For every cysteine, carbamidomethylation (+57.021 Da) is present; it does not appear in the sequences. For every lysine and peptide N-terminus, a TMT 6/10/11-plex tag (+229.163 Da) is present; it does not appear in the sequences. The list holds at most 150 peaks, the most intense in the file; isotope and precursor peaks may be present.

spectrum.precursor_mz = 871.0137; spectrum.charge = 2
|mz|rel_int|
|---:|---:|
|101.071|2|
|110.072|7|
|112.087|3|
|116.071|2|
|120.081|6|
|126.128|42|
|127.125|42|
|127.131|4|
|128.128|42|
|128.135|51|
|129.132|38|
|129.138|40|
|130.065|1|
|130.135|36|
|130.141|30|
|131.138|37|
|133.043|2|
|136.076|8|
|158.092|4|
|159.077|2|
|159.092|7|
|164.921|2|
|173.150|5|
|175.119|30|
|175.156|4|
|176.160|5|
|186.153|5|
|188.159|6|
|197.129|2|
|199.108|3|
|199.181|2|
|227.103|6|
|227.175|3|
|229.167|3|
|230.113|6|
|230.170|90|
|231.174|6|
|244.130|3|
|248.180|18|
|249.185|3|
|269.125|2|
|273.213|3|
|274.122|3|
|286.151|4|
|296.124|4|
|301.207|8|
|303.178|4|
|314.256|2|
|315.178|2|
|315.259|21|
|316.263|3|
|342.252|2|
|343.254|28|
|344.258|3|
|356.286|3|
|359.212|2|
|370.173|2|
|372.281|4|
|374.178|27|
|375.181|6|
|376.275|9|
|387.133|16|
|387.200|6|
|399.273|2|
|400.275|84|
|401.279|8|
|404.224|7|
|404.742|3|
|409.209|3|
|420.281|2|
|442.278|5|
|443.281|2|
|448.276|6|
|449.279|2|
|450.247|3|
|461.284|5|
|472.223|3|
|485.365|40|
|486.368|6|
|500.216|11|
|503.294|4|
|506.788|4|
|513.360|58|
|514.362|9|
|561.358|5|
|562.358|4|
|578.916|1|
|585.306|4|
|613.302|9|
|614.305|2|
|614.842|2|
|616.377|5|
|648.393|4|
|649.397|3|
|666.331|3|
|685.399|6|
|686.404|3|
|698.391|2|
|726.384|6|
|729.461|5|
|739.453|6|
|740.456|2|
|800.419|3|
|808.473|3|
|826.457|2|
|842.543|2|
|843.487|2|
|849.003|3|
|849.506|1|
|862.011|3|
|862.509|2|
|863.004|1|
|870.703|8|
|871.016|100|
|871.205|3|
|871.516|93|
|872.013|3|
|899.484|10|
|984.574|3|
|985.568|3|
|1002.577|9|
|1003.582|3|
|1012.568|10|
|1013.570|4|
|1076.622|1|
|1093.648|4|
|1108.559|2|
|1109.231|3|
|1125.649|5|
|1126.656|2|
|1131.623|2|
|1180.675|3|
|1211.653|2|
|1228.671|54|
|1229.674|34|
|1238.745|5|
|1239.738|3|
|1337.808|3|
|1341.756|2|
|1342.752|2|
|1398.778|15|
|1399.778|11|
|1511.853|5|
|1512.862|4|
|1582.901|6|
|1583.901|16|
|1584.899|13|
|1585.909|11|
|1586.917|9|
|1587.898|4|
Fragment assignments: 175.119 is y1 +R, 303.178 is y2 +Q, 404.224 is y3 +T, 503.294 is y4 +V, 616.377 is y5 +L, 729.461 is y6 +L, 842.543 is y7 +I, 1002.577 is y8 +C, 1131.623 is y9 +E, 1228.671 is y10 +P, 614.842 is y10^2, 1341.756 is y11 +I, 1398.778 is y12 +G, 343.254 is b1 +L, 400.275 is b2 +G, 513.360 is b3 +I, 739.453 is b5 +PE, 899.484 is b6 +C, 1012.568 is b7 +I, 1125.649 is b8 +L, 1238.745 is b9 +L, 1337.808 is b10 +V, 158.092 is y1-NH3, 286.151 is y2-NH3, 387.200 is y3-NH3, 984.574 is y8-H2O, 1211.653 is y10-NH3, 315.259 is a1, 372.281 is a2, 485.365 is a3, 862.011 is precursor-H2O^2, 871.016 is precursor^2, 199.108 is int PE-CO, 199.181 is int IL-CO, 227.103 is int PE, 227.175 is int IL, 230.113 is int TQ, 274.122 is int CI, 387.133 is int PEC, 500.216 is int IPEC, 613.302 is int PECIL, 726.384 is int PECILL, 101.071 is imm. Q, 112.087 is imm. R-NH3, 133.043 is imm. C(cam), 230.170 is tag ion, 126.128 is tag reporter, 127.125 is tag reporter, 127.131 is tag reporter, 128.128 is tag reporter, 128.135 is tag reporter, 129.132 is tag reporter, 129.138 is tag reporter, 130.135 is tag reporter, 130.141 is tag reporter, 131.138 is tag reporter, 231.174 is tag ion M+1, 316.263 is a1 M+1, 344.258 is b1 M+1, 401.279 is b2 M+1, 486.368 is a3 M+1, 514.362 is b3 M+1, 614.305 is int PECIL M+1, 740.456 is b5 M+1, 862.509 is precursor-H2O^2 M+1, 863.004 is precursor-H2O^2 M+2, 871.516 is precursor^2 M+1, 872.013 is precursor^2 M+2, 1003.582 is y8 M+1, 1013.570 is b7 M+1, 1126.656 is b8 M+1, 1229.674 is y10 M+1, 1239.738 is b9 M+1, 1342.752 is y11 M+1, 1399.778 is y12 M+1
Sequence: LGIPECILLVTQR, firm
Modified residues: only the fixed ones
Precursor mass error: -2.4 ppm
Share of listed intensity explained: 78%
Cleavages seen: 12 of 12
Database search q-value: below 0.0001
Protein match: A-kinase anchor protein 13 (Akap13, E9Q394)
Neutral mass: 1740.013 Da

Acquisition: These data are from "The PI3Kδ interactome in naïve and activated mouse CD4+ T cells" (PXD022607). Species sampled: Mus musculus. Sample details: material: CD4+ T cell blasts; extract: streptavidin affinity purification; mixed: p110δ-AviTag vs control pull-down, unstimulated vs TCR-stimulated. The proteins underwent trypsin digestion. Which instrument and fragmentation? Q Exactive Plus and HCD.